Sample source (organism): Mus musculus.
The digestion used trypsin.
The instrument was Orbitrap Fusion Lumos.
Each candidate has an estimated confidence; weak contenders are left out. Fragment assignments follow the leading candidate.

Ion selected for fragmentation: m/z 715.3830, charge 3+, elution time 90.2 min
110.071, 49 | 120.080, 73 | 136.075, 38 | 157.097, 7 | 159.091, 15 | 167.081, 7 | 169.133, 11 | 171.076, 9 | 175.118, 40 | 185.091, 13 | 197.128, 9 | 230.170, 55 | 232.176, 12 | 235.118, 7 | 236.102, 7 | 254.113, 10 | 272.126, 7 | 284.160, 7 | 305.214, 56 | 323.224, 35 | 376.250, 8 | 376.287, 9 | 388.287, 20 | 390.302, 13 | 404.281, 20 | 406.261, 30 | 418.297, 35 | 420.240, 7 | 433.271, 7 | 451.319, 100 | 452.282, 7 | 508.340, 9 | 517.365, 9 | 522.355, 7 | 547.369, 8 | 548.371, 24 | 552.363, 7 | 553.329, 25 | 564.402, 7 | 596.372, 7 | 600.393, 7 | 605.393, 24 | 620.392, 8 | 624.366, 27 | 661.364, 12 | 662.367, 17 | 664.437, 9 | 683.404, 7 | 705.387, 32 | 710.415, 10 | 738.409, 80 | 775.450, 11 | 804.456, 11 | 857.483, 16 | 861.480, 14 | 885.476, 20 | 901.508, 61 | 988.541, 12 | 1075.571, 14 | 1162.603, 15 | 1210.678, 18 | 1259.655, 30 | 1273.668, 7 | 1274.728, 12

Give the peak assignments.
y1 +R at 175.118 | y7 at 705.387 | y8 +V at 804.456 | y9 +P at 901.508 | y10 +S at 988.541 | y11 +S at 1075.571 | y12 +S at 1162.603 | y13 +P at 1259.655 | b1 +[+304.2071]-T at 406.261 | b2 +F at 553.329 | b3 +A at 624.366 | b4 +N at 738.409 | b5 +F at 885.476 | a3 at 596.372 | a4 at 710.415 | a5 at 857.483 | internal-SPV at 284.160 | Imm-F at 120.080 | whole tag at 305.214

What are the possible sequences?
1. [+304.2071]-TFANFPSSSPVSASTLAR (prob. 99%)

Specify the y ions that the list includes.
y1, y7, y8, y9, y10, y11, y12 and y13.

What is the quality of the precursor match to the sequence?
The error is +1.7 ppm relative to the theoretical m/z of 715.3818.